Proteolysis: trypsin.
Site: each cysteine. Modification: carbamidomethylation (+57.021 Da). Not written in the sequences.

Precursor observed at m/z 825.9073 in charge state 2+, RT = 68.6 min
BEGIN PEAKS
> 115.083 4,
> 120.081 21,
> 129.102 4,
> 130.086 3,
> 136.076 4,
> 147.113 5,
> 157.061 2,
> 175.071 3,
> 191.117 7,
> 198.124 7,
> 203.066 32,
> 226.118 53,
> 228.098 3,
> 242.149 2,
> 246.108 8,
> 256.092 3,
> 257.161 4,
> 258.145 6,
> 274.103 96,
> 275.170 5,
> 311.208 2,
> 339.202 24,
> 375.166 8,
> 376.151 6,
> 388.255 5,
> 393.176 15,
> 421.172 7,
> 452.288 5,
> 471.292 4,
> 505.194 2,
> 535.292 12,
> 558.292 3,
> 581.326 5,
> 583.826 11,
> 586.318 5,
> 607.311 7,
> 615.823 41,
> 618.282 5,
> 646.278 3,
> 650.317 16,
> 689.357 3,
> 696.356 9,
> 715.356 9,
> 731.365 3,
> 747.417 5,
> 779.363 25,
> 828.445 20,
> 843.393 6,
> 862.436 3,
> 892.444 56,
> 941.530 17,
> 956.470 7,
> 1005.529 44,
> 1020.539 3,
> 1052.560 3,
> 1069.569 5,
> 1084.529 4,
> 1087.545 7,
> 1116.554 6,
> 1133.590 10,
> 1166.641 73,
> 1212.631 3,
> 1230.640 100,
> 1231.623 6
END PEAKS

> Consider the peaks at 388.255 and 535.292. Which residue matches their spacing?
For a gap of 147.037, the match is methionine (M) with oxidation, with residue mass 147.035.

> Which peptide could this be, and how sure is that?
SDAFPQILEDM(ox)IQK (confidence 0.99)

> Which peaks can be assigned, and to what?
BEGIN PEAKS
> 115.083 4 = unknown,
> 120.081 21 = immonium F,
> 129.102 4 = y1-H2O,
> 130.086 3 = y1-NH3,
> 136.076 4 = unknown,
> 147.113 5 = y1,
> 157.061 2 = unknown,
> 175.071 3 = a2,
> 191.117 7 = unknown,
> 198.124 7 = internal-PQ-CO,
> 203.066 32 = b2,
> 226.118 53 = internal-PQ,
> 228.098 3 = unknown,
> 242.149 2 = internal-QI,
> 246.108 8 = a3,
> 256.092 3 = b3-H2O,
> 257.161 4 = y2-H2O,
> 258.145 6 = y2-NH3,
> 274.103 96 = b3,
> 275.170 5 = y2,
> 311.208 2 = unknown,
> 339.202 24 = internal-PQI,
> 375.166 8 = unknown,
> 376.151 6 = internal-DM(ox)I,
> 388.255 5 = y3,
> 393.176 15 = a4,
> 421.172 7 = b4,
> 452.288 5 = internal-PQIL,
> 471.292 4 = y4-CH4SO,
> 505.194 2 = internal-LEDM(ox),
> 535.292 12 = y4,
> 558.292 3 = y9-H2O²⁺,
> 581.326 5 = internal-PQILE,
> 583.826 11 = y10-CH4SO²⁺,
> 586.318 5 = y5-CH4SO,
> 607.311 7 = y10-NH3²⁺,
> 615.823 41 = y10²⁺,
> 618.282 5 = unknown,
> 646.278 3 = b6,
> 650.317 16 = y5,
> 689.357 3 = y11²⁺,
> 696.356 9 = internal-PQILED,
> 715.356 9 = unknown,
> 731.365 3 = unknown,
> 747.417 5 = unknown,
> 779.363 25 = y6,
> 828.445 20 = y7-CH4SO,
> 843.393 6 = unknown,
> 862.436 3 = unknown,
> 892.444 56 = y7,
> 941.530 17 = y8-CH4SO,
> 956.470 7 = unknown,
> 1005.529 44 = y8,
> 1020.539 3 = unknown,
> 1052.560 3 = unknown,
> 1069.569 5 = unknown,
> 1084.529 4 = unknown,
> 1087.545 7 = unknown,
> 1116.554 6 = y9-NH3,
> 1133.590 10 = y9,
> 1166.641 73 = y10-CH4SO,
> 1212.631 3 = y10-H2O,
> 1230.640 100 = y10,
> 1231.623 6 = unknown
END PEAKS

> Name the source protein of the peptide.
MEK2 (mek2, A0A8S8ZHY0), residues 291 to 304.

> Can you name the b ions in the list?
b2, b3, b4 and b6.

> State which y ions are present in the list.
y1, y2, y3, y4, y5, y6, y7, y8, y9, y10 and y11.